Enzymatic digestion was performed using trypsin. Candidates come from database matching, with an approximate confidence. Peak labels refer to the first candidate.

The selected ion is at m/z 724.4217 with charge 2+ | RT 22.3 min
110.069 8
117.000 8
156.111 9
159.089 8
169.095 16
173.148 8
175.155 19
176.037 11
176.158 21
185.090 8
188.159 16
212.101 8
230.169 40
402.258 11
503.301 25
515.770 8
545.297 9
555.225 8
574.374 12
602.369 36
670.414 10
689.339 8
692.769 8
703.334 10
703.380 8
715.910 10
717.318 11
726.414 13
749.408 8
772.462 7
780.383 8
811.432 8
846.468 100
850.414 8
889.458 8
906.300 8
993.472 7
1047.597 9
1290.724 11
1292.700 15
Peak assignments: 749.408: y5; 846.468: y6 +P; 402.258: b2 +(tmt)-TA; 503.301: b3 +T; 602.369: b4 +V; 574.374: a4; 715.910: p-NH3^2; 230.169: cleaved tag
Proposed peptides: {"(tmt)-TATVPAAAC(cam)K(tmt)": 0.90}
Share of listed intensity explained: 43% | Bond coverage: 4 of 9 | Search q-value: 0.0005 | Observed mass: 1446.829 Da | Residues the ladder does not order: T1-A2, A6-K10